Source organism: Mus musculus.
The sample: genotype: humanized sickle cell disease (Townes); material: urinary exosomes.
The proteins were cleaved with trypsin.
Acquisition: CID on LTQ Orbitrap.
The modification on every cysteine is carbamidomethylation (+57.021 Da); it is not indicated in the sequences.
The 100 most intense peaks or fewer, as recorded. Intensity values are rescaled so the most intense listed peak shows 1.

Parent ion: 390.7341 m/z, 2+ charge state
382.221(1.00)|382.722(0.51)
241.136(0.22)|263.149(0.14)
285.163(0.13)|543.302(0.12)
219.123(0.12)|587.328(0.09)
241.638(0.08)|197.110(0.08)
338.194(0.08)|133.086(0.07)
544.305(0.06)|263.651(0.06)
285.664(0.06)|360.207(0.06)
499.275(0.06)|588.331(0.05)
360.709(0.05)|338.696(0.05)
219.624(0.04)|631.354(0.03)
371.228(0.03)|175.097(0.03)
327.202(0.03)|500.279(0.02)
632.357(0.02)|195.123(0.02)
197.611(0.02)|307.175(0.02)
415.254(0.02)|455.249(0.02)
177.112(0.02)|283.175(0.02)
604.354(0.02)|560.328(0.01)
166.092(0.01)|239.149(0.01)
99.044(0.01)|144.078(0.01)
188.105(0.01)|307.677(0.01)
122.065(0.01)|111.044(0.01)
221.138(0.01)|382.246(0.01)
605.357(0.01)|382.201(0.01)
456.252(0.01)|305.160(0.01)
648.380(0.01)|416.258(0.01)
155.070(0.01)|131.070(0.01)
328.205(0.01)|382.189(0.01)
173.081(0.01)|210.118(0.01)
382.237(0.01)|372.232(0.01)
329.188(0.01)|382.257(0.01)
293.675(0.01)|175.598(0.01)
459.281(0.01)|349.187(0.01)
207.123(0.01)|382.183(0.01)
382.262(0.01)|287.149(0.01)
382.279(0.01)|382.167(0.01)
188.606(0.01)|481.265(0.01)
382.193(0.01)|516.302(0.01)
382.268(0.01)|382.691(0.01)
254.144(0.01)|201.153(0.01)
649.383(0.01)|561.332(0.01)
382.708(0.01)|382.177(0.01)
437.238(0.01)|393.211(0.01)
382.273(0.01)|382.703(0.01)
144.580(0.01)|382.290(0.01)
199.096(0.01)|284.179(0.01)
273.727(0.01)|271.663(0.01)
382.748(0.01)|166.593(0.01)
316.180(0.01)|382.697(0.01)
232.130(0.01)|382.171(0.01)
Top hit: no peptide assigned
Measured neutral mass: 779.454 Da